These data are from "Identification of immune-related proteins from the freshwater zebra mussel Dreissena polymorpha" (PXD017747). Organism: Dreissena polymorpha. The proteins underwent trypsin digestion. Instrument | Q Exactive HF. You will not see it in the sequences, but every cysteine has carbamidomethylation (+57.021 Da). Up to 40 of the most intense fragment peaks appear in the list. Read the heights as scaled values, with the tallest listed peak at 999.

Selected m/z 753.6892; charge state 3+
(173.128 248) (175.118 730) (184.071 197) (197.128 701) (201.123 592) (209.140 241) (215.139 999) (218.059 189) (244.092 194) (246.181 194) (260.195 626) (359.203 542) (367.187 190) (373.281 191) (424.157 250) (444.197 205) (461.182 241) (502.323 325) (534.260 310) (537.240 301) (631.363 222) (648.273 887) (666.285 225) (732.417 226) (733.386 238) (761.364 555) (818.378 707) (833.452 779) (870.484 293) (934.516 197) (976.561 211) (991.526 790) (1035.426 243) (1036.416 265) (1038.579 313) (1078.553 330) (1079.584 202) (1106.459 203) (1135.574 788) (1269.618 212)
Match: EIGNHDLGCGAGSGTTTEEILK
ID confidence: 0.99
PTMs: only the fixed ones | Calculated mass: 2258.0485 Da | Bond coverage: 11 of 21 | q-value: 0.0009 | Neutral mass: 2258.046 Da | Order not fixed by the main ion series: E1-D6, L7-A11, L21-K22
Peak identities: 260.195 (y2), 373.281 (y3), 502.323 (y4), 631.363 (y5), 732.417 (y6), 833.452 (y7), 934.516 (y8), 991.526 (y9), 1078.553 (y10), 1135.574 (y11), 666.285 (b6), 648.273 (b6-H2O), 761.364 (b7-H2O), 818.378 (b8-H2O), 1035.426 (b10-H2O), 1036.416 (b10-NH3), 1106.459 (b11-H2O), 215.139 (a2), 218.059 (int. GC), 424.157 (int. GNHD)